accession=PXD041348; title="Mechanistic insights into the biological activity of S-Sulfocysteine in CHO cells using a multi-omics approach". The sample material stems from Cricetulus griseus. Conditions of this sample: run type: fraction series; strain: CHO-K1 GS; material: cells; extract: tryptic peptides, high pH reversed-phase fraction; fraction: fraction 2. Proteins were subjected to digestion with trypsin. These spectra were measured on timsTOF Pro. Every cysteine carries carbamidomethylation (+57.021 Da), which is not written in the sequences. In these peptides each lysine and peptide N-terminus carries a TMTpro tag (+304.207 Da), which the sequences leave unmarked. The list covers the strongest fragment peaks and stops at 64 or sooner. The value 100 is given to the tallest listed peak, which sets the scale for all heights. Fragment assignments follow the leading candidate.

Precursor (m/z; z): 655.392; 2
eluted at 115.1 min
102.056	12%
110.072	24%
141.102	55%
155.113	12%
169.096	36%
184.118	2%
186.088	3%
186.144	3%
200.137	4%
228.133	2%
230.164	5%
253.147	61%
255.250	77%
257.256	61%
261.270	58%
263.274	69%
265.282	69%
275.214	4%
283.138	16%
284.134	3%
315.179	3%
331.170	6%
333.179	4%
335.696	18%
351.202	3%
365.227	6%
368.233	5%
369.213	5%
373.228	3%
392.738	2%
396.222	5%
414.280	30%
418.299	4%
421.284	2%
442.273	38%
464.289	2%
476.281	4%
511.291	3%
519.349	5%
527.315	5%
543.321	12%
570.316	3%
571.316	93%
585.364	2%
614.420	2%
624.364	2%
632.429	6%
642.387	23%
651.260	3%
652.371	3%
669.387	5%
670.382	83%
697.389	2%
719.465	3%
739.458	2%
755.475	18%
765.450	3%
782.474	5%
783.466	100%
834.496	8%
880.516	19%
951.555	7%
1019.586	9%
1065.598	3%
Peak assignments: 783.466 is b4; 571.316 is b2; 670.382 is b3; 442.273 is b1; 414.280 is a1; 110.072 is immonium H; 642.387 is a3; 880.516 is b5; 755.475 is a4; 283.138 is int. PAN; 543.321 is a2; 102.056 is immonium E; 951.555 is b6; 396.222 is int. LPAN; 527.315 is y5; 476.281 is b6^2; 652.371 is b3-H2O; 1065.598 is b7; 765.450 is b4-H2O
Putative IDs:
1. HEVLPANLI (confidence 0.99)
Mods: only the fixed ones
Formula: C54[13C]7H101N13[15N]2O16
Calculated monoisotopic mass: 1308.7726 Da
Share of listed intensity explained: 44%
Bonds covered: 7 of 8
Specificity: one end was not made by the enzyme